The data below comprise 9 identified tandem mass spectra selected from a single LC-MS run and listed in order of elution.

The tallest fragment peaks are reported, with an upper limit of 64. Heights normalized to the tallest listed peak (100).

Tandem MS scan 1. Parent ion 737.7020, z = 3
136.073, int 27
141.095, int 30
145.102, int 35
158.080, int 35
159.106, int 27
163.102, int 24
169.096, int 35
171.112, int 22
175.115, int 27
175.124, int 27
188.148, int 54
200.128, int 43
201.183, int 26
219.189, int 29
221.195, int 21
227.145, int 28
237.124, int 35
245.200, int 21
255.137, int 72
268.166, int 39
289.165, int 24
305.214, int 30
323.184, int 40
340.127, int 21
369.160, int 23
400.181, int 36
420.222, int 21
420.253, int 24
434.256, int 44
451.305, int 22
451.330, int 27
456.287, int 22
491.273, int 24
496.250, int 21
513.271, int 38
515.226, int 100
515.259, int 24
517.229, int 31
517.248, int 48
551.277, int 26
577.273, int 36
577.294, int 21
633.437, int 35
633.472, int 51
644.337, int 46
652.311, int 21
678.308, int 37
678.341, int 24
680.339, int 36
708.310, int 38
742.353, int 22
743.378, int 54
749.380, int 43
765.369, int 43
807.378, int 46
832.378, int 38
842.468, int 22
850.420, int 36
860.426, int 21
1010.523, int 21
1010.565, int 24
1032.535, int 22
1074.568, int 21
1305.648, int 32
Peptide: [iTRAQ8plex]-EEDATLSSPAVVMPTM[Oxidation]GR
P(correct): 90%
Also possible: -
What each peak is: 305.214: whole tag, 434.256: b(1), 577.273: y(5), 708.310: y(6), 807.378: y(7), 850.420: b(5), 1032.535: b(7)-H2O, 1305.648: b(10)

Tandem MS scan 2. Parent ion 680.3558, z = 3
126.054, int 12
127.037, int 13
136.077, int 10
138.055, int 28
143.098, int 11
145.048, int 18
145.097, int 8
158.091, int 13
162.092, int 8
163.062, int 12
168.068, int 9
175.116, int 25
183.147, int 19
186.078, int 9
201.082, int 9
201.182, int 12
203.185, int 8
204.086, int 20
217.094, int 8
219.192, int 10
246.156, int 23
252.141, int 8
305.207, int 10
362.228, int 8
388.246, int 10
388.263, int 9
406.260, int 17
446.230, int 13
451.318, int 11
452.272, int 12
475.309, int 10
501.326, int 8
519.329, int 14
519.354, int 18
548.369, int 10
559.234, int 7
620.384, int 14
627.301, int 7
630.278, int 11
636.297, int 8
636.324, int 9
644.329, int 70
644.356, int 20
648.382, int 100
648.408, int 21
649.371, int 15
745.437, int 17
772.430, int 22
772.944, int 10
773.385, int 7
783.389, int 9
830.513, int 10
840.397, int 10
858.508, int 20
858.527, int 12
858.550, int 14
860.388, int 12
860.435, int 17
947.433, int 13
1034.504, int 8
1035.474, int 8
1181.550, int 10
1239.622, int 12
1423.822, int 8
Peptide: [iTRAQ8plex]-TLEPIFSSSEPTAEAR
P(correct): 99%
Also possible: -
What each peak is: 158.091: y(1)-NH3, 175.116: y(1), 246.156: y(2), 406.260: b(1), 446.230: y(4), 501.326: b(2)-H2O, 519.354: b(2), 620.384: a(3), 627.301: y(6)-NH3, 644.329: y(6), 648.382: b(3), 745.437: b(4), 773.385: y(7), 858.527: b(5), 947.433: y(9), 1181.550: y(11)

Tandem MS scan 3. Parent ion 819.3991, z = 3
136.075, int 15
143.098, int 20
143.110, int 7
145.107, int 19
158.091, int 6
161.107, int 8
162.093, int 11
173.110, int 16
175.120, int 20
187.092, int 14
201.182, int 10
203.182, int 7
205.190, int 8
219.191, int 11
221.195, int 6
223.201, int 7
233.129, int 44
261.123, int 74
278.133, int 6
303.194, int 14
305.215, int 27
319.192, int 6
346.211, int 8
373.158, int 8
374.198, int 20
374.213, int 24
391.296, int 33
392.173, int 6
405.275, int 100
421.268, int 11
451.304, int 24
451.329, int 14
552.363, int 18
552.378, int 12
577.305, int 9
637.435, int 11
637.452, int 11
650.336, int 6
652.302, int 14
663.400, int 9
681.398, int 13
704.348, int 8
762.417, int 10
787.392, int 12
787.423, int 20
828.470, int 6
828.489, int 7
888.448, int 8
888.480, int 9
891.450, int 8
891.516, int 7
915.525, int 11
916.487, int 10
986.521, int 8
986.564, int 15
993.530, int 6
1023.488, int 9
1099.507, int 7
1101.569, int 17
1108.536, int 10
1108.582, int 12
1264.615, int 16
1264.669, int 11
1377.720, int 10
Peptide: [iTRAQ8plex]-GASLEEVNDEGYTPLMEAAR
P(correct): 90%
Also possible: -
What each peak is: 136.075: imm(Y), 158.091: y(1)-NH3, 175.120: y(1), 405.275: a(2), 762.417: b(5), 787.423: y(7), 888.448: y(8), 891.450: b(6), 1108.536: y(10)

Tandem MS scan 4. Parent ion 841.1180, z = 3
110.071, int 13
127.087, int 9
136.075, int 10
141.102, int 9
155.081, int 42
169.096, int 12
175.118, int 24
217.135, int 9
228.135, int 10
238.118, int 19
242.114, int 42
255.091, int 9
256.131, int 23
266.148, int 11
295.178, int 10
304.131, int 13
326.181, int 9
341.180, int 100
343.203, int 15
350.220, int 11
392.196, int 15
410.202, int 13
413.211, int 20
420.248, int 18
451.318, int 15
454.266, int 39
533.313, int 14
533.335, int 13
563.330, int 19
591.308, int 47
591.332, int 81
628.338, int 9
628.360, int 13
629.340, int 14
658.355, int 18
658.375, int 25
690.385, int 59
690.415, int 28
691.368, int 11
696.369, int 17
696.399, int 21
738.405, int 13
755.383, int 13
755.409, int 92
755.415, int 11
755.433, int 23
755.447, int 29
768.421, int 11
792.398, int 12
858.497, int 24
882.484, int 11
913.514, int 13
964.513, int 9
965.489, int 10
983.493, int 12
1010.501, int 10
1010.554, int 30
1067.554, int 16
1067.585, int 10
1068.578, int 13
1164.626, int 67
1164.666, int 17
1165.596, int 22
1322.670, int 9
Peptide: [Acetyl]-AQVLHVPAPFPGTPGPASPPAFPAR
P(correct): 99%
Also possible: -
What each peak is: 110.071: imm(H), 127.087: internal PG-CO, 141.102: internal PA-CO, 155.081: internal PG, 169.096: internal PA, 175.118: y(1), 228.135: internal QV, 238.118: internal PGT-H2O, 242.114: b(2), 256.131: internal PGT, 266.148: internal PAP, 326.181: y(3)-NH3, 341.180: b(3), 343.203: y(3), 350.220: internal VLH, 410.202: internal PGTPG, 413.211: y(8)-NH3 2+, 454.266: b(4), 563.330: a(5), 591.332: b(5), 658.375: y(6), 690.385: b(6), 738.405: y(7)-NH3, 755.415: y(7), 858.497: b(8), 1010.554: y(10), 1067.554: y(11), 1164.626: y(12), 1165.596: b(24)-NH3 2+, 1322.670: y(14)

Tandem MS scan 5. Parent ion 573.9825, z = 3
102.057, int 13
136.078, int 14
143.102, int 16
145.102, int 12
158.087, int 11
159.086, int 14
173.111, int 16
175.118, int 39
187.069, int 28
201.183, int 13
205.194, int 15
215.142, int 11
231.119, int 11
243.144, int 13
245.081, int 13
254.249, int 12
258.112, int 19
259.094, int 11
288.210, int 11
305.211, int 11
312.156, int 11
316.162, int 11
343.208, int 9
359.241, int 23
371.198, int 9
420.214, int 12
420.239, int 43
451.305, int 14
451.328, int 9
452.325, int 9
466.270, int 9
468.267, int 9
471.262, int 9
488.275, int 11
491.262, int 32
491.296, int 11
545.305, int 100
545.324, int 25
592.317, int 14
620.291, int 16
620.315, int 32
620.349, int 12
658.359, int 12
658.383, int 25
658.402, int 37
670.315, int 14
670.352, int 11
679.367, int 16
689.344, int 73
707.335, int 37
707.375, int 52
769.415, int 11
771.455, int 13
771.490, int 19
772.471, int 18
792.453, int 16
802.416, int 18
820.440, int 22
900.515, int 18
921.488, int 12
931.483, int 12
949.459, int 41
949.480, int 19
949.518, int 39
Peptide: [iTRAQ8plex]-DAESLELLGEAIR
P(correct): 99%
Also possible: -
What each peak is: 102.057: imm(E), 175.118: y(1), 305.211: whole tag, 359.241: y(3), 420.239: b(1), 471.262: y(4)-NH3, 488.275: y(4), 545.305: y(5), 592.317: a(3), 620.315: b(3), 658.383: y(6), 689.344: b(4)-H2O, 802.416: b(5)-H2O, 820.440: b(5), 900.515: y(8), 921.488: a(6), 931.483: b(6)-H2O, 949.480: b(6)

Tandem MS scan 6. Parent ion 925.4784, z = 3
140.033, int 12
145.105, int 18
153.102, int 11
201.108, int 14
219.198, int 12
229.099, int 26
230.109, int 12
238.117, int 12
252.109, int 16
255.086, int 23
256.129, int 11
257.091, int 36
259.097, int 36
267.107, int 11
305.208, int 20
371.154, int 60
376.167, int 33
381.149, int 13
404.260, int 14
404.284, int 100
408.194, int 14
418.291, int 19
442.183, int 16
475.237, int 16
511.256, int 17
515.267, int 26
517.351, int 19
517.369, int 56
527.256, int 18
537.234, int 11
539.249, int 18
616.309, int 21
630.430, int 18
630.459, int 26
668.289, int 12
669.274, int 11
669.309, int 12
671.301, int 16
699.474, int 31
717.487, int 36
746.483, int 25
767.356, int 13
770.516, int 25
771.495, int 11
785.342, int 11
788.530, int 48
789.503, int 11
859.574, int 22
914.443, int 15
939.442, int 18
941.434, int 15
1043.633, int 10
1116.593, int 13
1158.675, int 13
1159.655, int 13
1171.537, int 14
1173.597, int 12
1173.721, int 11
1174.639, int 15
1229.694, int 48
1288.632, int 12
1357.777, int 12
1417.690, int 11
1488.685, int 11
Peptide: [iTRAQ8plex]-ILTNLEQGLAEDGSVNSITPENR
P(correct): 90%
Also possible: -
What each peak is: 418.291: b(1), 515.267: y(4), 616.309: y(5), 746.483: b(4), 859.574: b(5), 1116.593: y(10), 1173.597: y(11), 1288.632: y(12), 1357.777: b(10), 1417.690: y(13), 1488.685: y(14)

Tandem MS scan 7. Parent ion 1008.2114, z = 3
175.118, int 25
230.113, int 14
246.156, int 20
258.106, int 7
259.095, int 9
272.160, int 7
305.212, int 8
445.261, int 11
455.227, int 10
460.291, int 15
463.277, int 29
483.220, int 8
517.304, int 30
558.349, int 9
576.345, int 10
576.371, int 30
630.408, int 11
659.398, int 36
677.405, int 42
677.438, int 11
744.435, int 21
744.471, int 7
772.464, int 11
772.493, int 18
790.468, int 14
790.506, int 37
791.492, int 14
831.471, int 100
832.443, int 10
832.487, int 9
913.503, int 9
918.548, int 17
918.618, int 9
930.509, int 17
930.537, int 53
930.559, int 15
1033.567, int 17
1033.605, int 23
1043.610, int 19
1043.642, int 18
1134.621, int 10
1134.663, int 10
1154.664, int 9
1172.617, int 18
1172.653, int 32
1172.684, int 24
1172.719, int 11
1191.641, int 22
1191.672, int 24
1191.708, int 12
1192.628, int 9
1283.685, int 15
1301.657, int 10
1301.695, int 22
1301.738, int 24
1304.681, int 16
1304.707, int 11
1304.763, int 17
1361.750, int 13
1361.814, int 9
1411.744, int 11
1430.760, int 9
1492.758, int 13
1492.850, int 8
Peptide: [iTRAQ8plex]-GTITIQDTGIGMTQEELVSNLGTIAR
P(correct): 99%
Also possible: -
What each peak is: 175.118: y(1), 230.113: internal TQ, 246.156: y(2), 258.106: internal QE, 272.160: internal TGI, 305.212: whole tag, 445.261: b(2)-H2O, 460.291: y(4), 463.277: b(2), 517.304: y(5), 558.349: b(3)-H2O, 576.371: b(3), 659.398: b(4)-H2O, 677.405: b(4), 744.435: y(7), 772.493: b(5)-H2O, 790.506: b(5), 831.471: y(8), 913.503: y(9)-NH3, 918.548: b(6), 930.537: y(9), 1033.567: b(7), 1043.610: y(10), 1134.621: b(8), 1154.664: y(11)-H2O, 1172.653: y(11), 1191.641: b(9), 1283.685: y(12)-H2O, 1301.695: y(12), 1304.707: b(10), 1361.750: b(11), 1411.744: y(13)-H2O, 1492.758: b(12)

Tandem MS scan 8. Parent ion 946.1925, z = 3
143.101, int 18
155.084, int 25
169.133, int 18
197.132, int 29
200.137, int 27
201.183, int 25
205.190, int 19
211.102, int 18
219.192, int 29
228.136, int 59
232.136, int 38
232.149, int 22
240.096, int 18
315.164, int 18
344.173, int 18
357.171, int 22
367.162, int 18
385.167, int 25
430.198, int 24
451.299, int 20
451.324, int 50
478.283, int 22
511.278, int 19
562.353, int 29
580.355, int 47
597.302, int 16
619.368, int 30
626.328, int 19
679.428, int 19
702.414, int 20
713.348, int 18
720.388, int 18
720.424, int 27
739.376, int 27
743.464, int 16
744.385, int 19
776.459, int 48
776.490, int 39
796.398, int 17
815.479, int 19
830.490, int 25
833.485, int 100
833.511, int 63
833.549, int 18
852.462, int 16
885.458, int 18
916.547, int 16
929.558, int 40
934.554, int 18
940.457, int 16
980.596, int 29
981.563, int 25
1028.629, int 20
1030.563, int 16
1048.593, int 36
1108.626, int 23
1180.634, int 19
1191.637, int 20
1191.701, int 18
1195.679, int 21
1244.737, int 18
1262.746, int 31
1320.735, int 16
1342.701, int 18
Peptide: [iTRAQ8plex]-NSITLTNLTPGTEYVVSIVALNGR
P(correct): 90%
Also possible: -
What each peak is: 619.368: b(3), 702.414: b(4)-H2O, 720.424: b(4), 815.479: b(5)-H2O, 833.511: b(5), 916.547: b(6)-H2O, 934.554: b(6), 1048.593: b(7), 1244.737: b(9)-H2O, 1262.746: b(9)

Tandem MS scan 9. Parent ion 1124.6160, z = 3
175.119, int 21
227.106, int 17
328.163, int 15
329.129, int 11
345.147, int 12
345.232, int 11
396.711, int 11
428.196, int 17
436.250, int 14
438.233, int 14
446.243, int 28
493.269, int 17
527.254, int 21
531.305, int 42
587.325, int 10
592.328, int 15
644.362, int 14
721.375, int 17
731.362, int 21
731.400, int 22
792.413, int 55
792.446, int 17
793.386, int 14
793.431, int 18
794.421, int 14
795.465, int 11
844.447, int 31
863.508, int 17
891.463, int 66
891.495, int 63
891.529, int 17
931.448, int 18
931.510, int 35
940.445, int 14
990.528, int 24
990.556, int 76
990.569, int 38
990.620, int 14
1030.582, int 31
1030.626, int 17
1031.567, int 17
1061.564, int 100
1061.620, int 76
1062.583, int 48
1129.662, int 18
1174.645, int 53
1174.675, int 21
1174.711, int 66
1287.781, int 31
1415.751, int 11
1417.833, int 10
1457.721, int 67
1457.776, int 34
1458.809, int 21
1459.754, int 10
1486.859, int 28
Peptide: [iTRAQ8plex]-MGVEAVVALLQATPETPAC[Carbamidomethyl]VVSLSGNQAVR
P(correct): 90%
Also possible: -
What each peak is: 175.119: y(1), 329.129: internal PAC[Carbamidomethyl], 428.196: internal PAC[Carbamidomethyl]V, 436.250: b(1), 493.269: b(2), 587.325: y(5), 721.375: b(4), 792.413: b(5), 891.495: b(6), 931.510: y(9), 990.556: b(7), 1030.582: y(10), 1174.675: b(9), 1287.781: b(10), 1457.776: y(14), 1459.754: y(29)-H2O 2+, 1486.859: b(12)

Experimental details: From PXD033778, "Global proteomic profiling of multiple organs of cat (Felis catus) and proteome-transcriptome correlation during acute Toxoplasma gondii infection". Sampled organism(s): Felis catus. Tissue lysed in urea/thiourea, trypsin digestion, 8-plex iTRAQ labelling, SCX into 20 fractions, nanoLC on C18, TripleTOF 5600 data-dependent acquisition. Sample details: time: 7 days post-infection. The proteins were cleaved with trypsin. Spectrometer: TripleTOF 5600.